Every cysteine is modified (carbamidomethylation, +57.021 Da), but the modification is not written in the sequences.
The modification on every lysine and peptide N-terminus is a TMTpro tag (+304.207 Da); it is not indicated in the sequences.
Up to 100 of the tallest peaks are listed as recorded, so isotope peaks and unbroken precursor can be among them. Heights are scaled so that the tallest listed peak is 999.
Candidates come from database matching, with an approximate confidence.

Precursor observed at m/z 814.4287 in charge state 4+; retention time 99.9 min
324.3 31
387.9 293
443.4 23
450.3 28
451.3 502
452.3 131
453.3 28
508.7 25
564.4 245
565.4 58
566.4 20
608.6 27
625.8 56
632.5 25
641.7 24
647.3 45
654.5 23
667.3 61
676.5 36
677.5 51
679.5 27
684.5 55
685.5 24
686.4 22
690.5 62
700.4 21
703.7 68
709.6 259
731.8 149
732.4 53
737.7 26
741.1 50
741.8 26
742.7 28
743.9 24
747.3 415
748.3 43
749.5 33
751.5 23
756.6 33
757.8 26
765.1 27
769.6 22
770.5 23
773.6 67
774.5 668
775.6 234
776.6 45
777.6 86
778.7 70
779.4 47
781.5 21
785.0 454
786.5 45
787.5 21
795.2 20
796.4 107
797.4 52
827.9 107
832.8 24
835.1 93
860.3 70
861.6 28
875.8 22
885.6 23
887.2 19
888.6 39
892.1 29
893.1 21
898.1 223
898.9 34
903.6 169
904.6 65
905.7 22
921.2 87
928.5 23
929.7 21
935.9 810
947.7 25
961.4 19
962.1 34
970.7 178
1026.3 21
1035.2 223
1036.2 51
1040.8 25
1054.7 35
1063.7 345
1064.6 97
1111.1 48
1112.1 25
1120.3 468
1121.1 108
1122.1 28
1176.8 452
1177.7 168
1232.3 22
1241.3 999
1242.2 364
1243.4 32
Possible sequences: {"YDAMALGNHEFDN[Deamidated]GVEGLIEPLLK": 0.90}
Chemical formula: C134[13C]14H230N30[15N]4O45S
Theoretical neutral mass: 3253.6826 Da
Precursor mass error: +0.9 ppm
Share of listed intensity explained: 49%
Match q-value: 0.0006
Protein: 5'-nucleotidase (NT5E, P21589)
Organism: Homo sapiens
Precursor neutral mass: 3253.686 Da
Peak annotations:
* 451.3 = y1+
* 564.4 = y2+
* 677.5 = y3+
* 774.5 = y4+
* 387.9 = y4++
* 903.6 = y5+
* 777.6 = b11++
* 835.1 = b12++
* 921.2 = b14++
* 970.7 = b15++
* 1035.2 = b16++
* 1063.7 = b17++
* 1120.3 = b18++
* 1176.8 = b19++
* 1241.3 = b20++
* 452.3 = y1+ 13C
* 775.6 = y4+ 13C
* 904.6 = y5+ 13C

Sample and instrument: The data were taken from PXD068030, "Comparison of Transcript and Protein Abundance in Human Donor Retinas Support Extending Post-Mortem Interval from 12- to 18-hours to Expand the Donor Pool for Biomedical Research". The analysed material came from Homo sapiens. Conditions of this sample: material: retina (macular punch inferior to fovea); mixed in multiplex: post-mortem interval 12 h and 18 h, 7 donors; fraction: high pH fraction 27% acetonitrile. Proteolysis was carried out with trypsin. Run on Orbitrap Eclipse, fragmented with CID. Expect fragment mass errors of up to 0.5 m/z.